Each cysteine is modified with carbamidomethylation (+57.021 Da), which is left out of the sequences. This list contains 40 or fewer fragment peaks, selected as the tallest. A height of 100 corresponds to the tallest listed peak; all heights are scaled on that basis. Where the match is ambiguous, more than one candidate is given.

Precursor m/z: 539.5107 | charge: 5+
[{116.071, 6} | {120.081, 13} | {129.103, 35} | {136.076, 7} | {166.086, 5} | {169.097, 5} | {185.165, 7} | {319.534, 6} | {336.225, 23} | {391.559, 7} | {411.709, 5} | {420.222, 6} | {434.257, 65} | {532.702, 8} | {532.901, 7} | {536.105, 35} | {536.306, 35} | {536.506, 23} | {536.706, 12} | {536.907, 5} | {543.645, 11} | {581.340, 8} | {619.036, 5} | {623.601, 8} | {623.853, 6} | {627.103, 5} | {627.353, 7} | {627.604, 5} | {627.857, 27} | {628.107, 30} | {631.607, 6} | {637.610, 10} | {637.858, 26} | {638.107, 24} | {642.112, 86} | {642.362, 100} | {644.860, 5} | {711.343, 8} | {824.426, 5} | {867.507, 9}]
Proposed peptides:
#1 KGPVREGDILTLLESEREARRLR (probable)
Mods: none | Chemical formula: C114H201N39O36 | Error: +2.8 ppm
Peak labels: 336.225 (y5(2+)), 319.534 (y7(3+)), 391.559 (y9(3+)), 543.645 (y13(3+)), 581.340 (y14(3+)), 619.036 (y15(3+)), 420.222 (b8(2+)), 169.097 (b2-NH3), 411.709 (b8-NH3(2+)), 536.105 (precursor-NH3(5+)), 536.306 (precursor-NH3(5+) 13C), 536.506 (precursor-NH3(5+) 13C2), 536.706 (precursor-NH3(5+) 13C3)

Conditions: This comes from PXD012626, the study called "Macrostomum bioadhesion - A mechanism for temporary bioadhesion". Material from Macrostomum lignano was analysed. Recorded for this sample: strain: DV1; material: tail tissue; extract: deglycosylated. The proteins had been digested by Lys-N. The instrument in this experiment was Q Exactive; ions were fragmented by HCD.